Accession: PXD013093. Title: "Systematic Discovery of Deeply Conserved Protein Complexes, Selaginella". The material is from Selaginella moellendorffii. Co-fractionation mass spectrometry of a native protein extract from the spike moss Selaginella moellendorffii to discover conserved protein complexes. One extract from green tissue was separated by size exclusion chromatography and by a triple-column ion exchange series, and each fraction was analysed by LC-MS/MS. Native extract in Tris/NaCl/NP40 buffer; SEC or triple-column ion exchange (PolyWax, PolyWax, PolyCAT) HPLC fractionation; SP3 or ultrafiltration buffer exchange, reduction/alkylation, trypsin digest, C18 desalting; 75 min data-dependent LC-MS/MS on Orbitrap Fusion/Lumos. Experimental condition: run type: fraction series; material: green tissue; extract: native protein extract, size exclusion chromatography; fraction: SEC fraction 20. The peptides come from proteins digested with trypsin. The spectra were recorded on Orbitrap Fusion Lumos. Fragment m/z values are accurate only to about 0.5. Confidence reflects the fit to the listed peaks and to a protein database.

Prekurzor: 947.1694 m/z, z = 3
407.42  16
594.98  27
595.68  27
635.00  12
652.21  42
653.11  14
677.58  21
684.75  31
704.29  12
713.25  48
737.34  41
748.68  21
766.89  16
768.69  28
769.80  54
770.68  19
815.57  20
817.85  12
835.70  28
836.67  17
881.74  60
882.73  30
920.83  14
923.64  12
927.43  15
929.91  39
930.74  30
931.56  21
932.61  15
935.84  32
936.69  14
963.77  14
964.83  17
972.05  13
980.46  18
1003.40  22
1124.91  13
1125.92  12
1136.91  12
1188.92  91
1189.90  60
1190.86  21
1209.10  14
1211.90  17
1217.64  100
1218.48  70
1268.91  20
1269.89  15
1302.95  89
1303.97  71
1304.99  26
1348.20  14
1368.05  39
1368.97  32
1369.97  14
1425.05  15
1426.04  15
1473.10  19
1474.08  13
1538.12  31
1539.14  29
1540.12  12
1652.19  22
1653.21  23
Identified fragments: 407.42: y3 | 594.98: y11++ | 652.21: y12++ | 677.58: y6 | 684.75: b14++ | 704.29: b15-H2O++ | 713.25: b15++ | 737.34: y14++ | 748.68: y7 | 768.69: b8 | 769.80: b16++ | 817.85: b17-H2O++ | 835.70: y8 | 836.67: y8 isotope | 881.74: b9 | 882.73: b9 isotope | 920.83: y18-H2O++ | 929.91: y18++ | 963.77: y9 | 964.83: b10-H2O | 980.46: y19++ | 1003.40: b20++ | 1188.92: y11 | 1189.90: y11 isotope | 1211.90: b12 | 1268.91: b13 | 1269.89: b13 isotope | 1302.95: y12 | 1303.97: y12 isotope | 1368.05: b14 | 1368.97: b14 isotope | 1425.05: b15 | 1426.04: b15 isotope | 1473.10: y14 | 1474.08: y14 isotope | 1538.12: b16 | 1539.14: b16 isotope | 1652.19: b17 | 1653.21: b17 isotope
Rank 1: VPAQTSAIITNDGVGINPQQSAGNVFLK (prob. 99%)
Mods: none; Calculated monoisotopic mass: 2838.4876 Da; Matched intensity: 68%; Source protein: Ubiquitin-fold modifier 1 (SELMODRAFT_163038, D8RP47); Location: 65-92; Organism: Selaginella moellendorffii; Residues whose order the peaks leave open: V1-I8, N11-D12, P18-Q19, G23-V25, F26-K28